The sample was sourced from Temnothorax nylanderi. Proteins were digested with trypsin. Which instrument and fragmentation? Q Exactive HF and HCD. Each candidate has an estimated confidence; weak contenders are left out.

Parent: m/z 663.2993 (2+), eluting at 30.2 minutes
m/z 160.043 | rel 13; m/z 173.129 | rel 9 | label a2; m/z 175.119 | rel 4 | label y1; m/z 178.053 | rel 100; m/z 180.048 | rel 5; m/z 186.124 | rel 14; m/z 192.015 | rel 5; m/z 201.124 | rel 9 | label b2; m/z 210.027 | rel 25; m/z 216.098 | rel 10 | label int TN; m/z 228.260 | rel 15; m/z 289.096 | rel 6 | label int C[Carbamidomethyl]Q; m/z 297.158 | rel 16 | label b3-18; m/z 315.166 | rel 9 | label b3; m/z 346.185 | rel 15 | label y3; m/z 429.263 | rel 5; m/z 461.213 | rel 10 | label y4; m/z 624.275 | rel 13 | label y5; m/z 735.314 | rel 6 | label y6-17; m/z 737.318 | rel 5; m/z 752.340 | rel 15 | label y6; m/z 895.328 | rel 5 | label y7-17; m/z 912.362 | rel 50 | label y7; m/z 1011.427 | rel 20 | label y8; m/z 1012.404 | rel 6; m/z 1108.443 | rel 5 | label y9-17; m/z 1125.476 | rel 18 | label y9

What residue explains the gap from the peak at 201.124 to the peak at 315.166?
Peak-to-peak difference 114.042; matches asparagine (N), residue mass 114.043.

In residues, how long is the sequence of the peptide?
It has 11 residues.

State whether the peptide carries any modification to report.
The answer is yes: carbamidomethylation on C5.

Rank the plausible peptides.
VTNVC[Carbamidomethyl]QYDNGR (99%)

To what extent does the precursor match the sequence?
Error +0.8 ppm vs. calculated m/z 663.2988.

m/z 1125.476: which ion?
The annotation at m/z 1125.476 is y9, which stands for the last 9 residues (NVCQYDNGR), charge 1+.

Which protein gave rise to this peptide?
Nidogen-2 isoform X1 (LOC112467010, A0A6J1REG2, Temnothorax curvispinosus), residues 1327 to 1337.

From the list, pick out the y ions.
y1, y3, y4, y5, y6, y7, y8 and y9.